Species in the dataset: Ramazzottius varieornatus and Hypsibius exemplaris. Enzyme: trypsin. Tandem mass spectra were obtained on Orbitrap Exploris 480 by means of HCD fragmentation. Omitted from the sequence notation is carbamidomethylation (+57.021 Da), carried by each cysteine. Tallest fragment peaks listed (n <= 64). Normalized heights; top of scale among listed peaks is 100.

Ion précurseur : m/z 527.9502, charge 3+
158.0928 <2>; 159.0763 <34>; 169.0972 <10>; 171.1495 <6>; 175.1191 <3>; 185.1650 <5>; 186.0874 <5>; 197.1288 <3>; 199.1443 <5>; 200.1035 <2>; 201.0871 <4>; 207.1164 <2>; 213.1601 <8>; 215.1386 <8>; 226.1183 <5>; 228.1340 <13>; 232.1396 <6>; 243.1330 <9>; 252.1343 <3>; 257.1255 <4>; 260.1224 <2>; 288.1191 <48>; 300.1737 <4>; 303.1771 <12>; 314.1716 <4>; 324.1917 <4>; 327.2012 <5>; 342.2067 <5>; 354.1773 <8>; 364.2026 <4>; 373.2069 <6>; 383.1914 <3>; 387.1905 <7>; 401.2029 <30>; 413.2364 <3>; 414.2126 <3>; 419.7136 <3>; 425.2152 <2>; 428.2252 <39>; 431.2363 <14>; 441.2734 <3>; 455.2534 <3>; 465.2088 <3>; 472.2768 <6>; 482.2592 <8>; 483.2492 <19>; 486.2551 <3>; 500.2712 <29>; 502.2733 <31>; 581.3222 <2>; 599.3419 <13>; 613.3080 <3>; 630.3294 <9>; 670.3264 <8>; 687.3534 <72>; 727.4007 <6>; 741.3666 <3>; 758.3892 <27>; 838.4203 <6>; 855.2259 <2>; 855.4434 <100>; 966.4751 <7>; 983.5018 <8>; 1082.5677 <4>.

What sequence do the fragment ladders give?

The precursor has m/z 527.9502 and charge 3+, which gives a neutral mass of 1580.829 Da.

y ladder, read from the C-terminal end, beginning with water plus a proton (19.018):
y1 175.1191: +156.1013 = R
y2 232.1396: +57.0205 = G
y3 303.1771: +71.0375 = A
y4 431.2363: +128.0592 = Q
y5 502.2733: +71.0370 = A
y6 630.3294: +128.0561 = Q
y7 687.3534: +57.0240 = G
y8 758.3892: +71.0358 = A
y9 855.4434: +97.0542 = P
y10 983.5018: +128.0584 = Q
y11 1082.5677: +99.0659 = V
Last y -> MH+ (whole peptide): 499.27 = a gap, not read here

Beginning at a proton (1.007), read the b ions from the N-terminus:
b2 159.0763: +158.0690 = a gap (could be A + S, or G + T, in either order)
b3 288.1191: +129.0428 = E
b4 401.2029: +113.0838 = L/I
b5 500.2712: +99.0683 = V
b6 599.3419: +99.0707 = V
b7 727.4007: +128.0588 = Q

So far the sequence reads (158.0690 Da)ELVVQPAGQAQAGR, with masses in place of the unread parts. Leu and Ile weigh the same, so both are written L.

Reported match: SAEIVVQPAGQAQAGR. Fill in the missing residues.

Gap 158.0690 -> SA (158.069)
The whole peptide comes to 1580.827 Da, against 1580.829 measured.

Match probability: 0.99
Peak identities: 158.0928 is y1-NH3; 159.0763 is b2; 169.0972 is PA internal; 171.1495 is VV-CO internal; 175.1191 is y1; 185.1650 is IV-CO internal; 186.0874 is GQ internal; 199.1443 is VV internal; 200.1035 is QA internal; 201.0871 is AE internal; 213.1601 is IV internal; 215.1386 is EI-CO internal; 226.1183 is QP internal; 228.1340 is VQ internal; 232.1396 is y2; 243.1330 is EI internal; 257.1255 is AGQ internal; 260.1224 is a3; 288.1191 is b3; 303.1771 is y3; 314.1716 is AEI internal; 327.2012 is VVQ internal; 354.1773 is QPAG internal; 373.2069 is a4; 383.1914 is b4-H2O; 401.2029 is b4; 413.2364 is AEIV internal; 414.2126 is y4-NH3; 419.7136 is y9-NH3^2; 425.2152 is PAGQA internal; 428.2252 is y9^2; 431.2363 is y4; 441.2734 is EIVV internal; 472.2768 is a5; 482.2592 is b5-H2O; 500.2712 is b5; 502.2733 is y5; 599.3419 is b6; 613.3080 is y6-NH3; 630.3294 is y6; 670.3264 is y7-NH3; 687.3534 is y7; 727.4007 is b7; 741.3666 is y8-NH3; 758.3892 is y8; 838.4203 is y9-NH3; 855.4434 is y9; 966.4751 is y10-NH3; 983.5018 is y10; 1082.5677 is y11